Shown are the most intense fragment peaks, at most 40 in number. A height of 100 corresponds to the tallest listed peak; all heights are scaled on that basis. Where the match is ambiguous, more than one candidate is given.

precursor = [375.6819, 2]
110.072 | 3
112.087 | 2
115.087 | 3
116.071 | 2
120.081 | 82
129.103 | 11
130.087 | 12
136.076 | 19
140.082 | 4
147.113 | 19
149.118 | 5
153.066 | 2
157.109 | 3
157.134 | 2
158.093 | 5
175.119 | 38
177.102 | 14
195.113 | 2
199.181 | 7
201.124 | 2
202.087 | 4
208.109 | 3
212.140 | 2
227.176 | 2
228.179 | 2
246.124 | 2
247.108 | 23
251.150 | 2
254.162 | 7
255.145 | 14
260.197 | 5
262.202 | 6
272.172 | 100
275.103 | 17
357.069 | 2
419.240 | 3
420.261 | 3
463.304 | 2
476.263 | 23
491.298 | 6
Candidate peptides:
1. [-17.0265]-QYGFPR: fairly confident, 95%
Chemical formula: C36H47N9O9; Calculated mass: 749.3497 Da; Matched intensity: 72%; Cleavages seen: 4 of 5; Protein match: Calcium/calmodulin-dependent protein kinase kinase 1 (CAMKK1, Q8N5S9); Location: 167-172; Protein's organism: Homo sapiens
Ions assigned:
110.072 | 3 [?]
112.087 | 2 [imm. R-NH3]
115.087 | 3 [?]
116.071 | 2 [?]
120.081 | 82 [imm. F]
129.103 | 11 [?]
130.087 | 12 [?]
136.076 | 19 [imm. Y]
140.082 | 4 [?]
147.113 | 19 [?]
149.118 | 5 [?]
153.066 | 2 [?]
157.109 | 3 [y1-H2O]
157.134 | 2 [?]
158.093 | 5 [y1-NH3]
175.119 | 38 [y1]
177.102 | 14 [?]
195.113 | 2 [?]
199.181 | 7 [?]
201.124 | 2 [?]
202.087 | 4 [?]
208.109 | 3 [?]
212.140 | 2 [?]
227.176 | 2 [?]
228.179 | 2 [?]
246.124 | 2 [?]
247.108 | 23 [a2]
251.150 | 2 [?]
254.162 | 7 [y2-H2O]
255.145 | 14 [y2-NH3]
260.197 | 5 [?]
262.202 | 6 [?]
272.172 | 100 [y2]
275.103 | 17 [b2]
357.069 | 2 [?]
419.240 | 3 [y3]
420.261 | 3 [?]
463.304 | 2 [?]
476.263 | 23 [y4]
491.298 | 6 [?]

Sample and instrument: Biological source: Homo sapiens. Protease: trypsin. Precursor fragmentation: HCD.